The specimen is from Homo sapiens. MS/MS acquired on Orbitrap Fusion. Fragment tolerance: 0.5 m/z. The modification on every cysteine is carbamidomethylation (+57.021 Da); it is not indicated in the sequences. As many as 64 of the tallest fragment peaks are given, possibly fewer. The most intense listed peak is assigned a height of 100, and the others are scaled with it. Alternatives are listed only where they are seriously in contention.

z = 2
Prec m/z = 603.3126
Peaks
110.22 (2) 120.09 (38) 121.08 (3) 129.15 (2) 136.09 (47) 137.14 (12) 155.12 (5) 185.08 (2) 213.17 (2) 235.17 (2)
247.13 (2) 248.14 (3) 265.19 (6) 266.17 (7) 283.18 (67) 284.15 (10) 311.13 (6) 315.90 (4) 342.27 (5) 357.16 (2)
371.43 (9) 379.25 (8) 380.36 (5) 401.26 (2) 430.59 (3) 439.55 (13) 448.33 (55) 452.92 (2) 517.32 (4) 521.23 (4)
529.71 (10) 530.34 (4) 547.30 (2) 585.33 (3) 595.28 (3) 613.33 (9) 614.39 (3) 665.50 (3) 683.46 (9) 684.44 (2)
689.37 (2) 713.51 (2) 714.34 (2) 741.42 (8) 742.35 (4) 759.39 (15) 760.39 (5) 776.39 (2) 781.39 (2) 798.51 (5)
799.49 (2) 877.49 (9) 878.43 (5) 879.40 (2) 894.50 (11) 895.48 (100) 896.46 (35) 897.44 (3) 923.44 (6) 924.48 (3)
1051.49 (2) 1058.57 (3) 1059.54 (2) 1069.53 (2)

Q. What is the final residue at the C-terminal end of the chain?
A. Lysine, written K.

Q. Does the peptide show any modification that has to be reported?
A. Yep: a heavy SILAC label on R5 and a heavy SILAC label on K9.

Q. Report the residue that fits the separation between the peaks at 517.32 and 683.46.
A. The residue mass of arginine (R) with a heavy SILAC label is 166.11, which matches the gap of 166.14.

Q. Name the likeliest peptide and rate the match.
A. FYPDR[+10.0083]PHQK[+8.0142] - very strong

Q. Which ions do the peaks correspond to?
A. 136.09 [imm(Y)], 155.12 [y1], 265.19 [y2-18], 266.17 [y2-17], 283.18 [y2 or a2], 311.13 [b2], 342.27 [y5^2], 448.33 [y7^2], 517.32 [y4], 529.71 [y8^2], 683.46 [y5], 684.44 [y5 M+1], 689.37 [b5], 798.51 [y6], 799.49 [y6 M+1], 877.49 [y7-18], 895.48 [y7], 896.46 [y7 M+1], 923.44 [b7], 924.48 [b7 M+1], 1051.49 [b8], 1058.57 [y8], 1059.54 [y8 M+1]

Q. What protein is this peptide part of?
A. Ubiquitin carboxyl-terminal hydrolase 7 (USP7, Q93009), residues 105 to 113.

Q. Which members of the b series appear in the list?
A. b2, b5, b7 and b8.

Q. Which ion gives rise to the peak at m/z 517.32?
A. The ion at m/z 517.32 is y4, corresponding to the last 4 residues (PHQK), charge 1+.